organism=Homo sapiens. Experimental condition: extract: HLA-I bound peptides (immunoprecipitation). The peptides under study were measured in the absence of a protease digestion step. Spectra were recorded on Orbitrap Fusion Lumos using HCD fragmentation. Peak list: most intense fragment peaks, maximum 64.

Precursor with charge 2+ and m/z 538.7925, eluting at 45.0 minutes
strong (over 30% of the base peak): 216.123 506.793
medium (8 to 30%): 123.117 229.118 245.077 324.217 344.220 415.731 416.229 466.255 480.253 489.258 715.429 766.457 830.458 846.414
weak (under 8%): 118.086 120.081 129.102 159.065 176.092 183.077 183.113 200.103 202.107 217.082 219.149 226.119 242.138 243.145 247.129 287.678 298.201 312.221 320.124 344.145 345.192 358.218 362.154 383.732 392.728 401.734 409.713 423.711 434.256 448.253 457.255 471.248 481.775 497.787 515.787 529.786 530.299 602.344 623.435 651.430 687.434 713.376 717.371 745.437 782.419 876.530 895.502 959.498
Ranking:
#1 RM(+15.99)KGLIDEV: firm
Mods: oxidation on M2
Calculated mass: 1075.5696 Da
Explained intensity: 34%
Backbone bonds with an ion: 5 of 8
From protein: Fibrinogen alpha chain (FGA, P02671)
Position in protein: 69-77
Taxon: Homo sapiens
Precursor neutral mass: 1075.570 Da
Residues the ladder does not order: R1-G4
Explained peaks: y1 at 118.09, y2-H2O at 229.12, y2 at 247.13, y3-H2O at 344.15, b6(2+) at 358.22, y3 at 362.15, b7(2+) at 415.73, b4-H2O at 471.25, b8(2+) at 480.25, b4 at 489.26, prec-CH4SO(2+) at 506.79, prec-H2O(2+) at 529.79, b5 at 602.34, b6-CH4SO at 651.43, a6 at 687.43, b6 at 715.43, b7-CH4SO at 766.46, b7 at 830.46, b8-CH4SO at 895.50, b8 at 959.50